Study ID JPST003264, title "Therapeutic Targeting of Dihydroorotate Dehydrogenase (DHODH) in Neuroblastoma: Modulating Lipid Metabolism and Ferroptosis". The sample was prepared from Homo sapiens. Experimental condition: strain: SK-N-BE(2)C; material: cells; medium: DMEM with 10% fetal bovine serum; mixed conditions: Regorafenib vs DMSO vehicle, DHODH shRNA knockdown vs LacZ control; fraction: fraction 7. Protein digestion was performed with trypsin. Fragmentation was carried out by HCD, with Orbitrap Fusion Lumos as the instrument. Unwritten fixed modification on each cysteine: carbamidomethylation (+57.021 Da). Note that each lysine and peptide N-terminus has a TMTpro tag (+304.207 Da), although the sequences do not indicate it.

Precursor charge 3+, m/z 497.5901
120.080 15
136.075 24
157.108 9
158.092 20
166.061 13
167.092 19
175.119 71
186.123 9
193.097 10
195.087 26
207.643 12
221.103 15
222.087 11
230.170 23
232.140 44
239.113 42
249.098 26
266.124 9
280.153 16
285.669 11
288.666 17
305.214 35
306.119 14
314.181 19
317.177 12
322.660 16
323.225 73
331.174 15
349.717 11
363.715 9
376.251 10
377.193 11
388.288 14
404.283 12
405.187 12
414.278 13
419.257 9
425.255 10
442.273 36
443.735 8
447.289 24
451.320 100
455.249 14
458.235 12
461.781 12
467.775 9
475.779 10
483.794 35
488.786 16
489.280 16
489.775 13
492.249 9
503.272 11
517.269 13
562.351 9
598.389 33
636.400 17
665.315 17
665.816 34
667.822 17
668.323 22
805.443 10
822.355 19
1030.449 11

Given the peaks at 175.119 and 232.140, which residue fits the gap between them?
gap=57.021; residue=glycine (G); residue mass=57.021

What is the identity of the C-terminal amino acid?
Arginine [R].

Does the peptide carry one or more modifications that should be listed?
No.

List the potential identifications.
RAHGCFPEGR (confident, 99%)

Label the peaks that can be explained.
imm. F	120.080
y(1)-H2O	157.108
y(1)-NH3	158.092
y(1)	175.119
y(2)	232.140
cleaved tag	305.214
b(5)(2+)	443.735
y(4)	458.235
b(6)(2+)	517.269
y(7)	822.355
y(9)	1030.449

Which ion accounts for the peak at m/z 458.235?
m/z 458.235 is identified as y(4), representing the last 4 residues (PEGR), charge 1+.